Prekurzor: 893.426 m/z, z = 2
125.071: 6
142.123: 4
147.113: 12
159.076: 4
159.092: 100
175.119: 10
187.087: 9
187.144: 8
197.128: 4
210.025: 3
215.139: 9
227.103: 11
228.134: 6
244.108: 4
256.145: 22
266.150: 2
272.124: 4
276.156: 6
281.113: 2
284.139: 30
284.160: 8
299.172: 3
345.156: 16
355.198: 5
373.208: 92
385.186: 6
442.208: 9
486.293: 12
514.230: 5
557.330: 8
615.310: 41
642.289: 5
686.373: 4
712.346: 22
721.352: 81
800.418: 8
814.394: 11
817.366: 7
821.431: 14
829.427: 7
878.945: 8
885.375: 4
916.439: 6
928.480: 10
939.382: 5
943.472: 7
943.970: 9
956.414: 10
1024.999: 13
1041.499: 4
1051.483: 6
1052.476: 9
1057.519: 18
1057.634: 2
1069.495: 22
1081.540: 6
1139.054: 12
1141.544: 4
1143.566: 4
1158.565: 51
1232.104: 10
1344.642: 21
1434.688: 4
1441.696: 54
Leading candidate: TGWPWTEQNEALPEK
Est. probability: 0.99
Modifications: none
Formula: C81H116N20O26
Monoisotopic mass: 1784.8370 Da
Intensity explained: 69%
Cleavages seen: 13 of 14
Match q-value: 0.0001
Species: Synechocystis sp.
Observed mass: 1784.837 Da
Order not shown by the fragments: T1-G2
Peaks accounted for: 147.113: y1+ | 159.076: b2+ | 159.092: imm(W) | 227.103: internal PE | 244.108: internal GW | 256.145: internal WP-CO | 276.156: y2+ | 284.139: internal WP | 345.156: b3+ | 355.198: y3-H2O+ | 373.208: y3+ | 385.186: internal PWT | 442.208: b4+ | 486.293: y4+ | 514.230: internal PWTE | 557.330: y5+ | 642.289: internal PWTEQ | 686.373: y6+ | 712.346: y12-H2O++ | 721.352: y12++ | 800.418: y7+ | 814.394: y13++ | 928.480: y8+ | 1057.519: y9+ | 1141.544: y10-NH3+ | 1158.565: y10+ | 1344.642: y11+ | 1441.696: y12+

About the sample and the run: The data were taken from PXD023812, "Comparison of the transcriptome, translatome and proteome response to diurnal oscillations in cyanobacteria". Organism(s): Synechocystis sp. PCC 6803 substr. GT-I. Sample conditions: strain: PCC 6803 substrain GT-I; material: cells; medium: BG-11; setting: turbidostat photobioreactor, artificial day-night light regime, 7% CO2. The proteins had been digested by trypsin. Mass spectrometer: Q Exactive HF. Fragmentation method: HCD.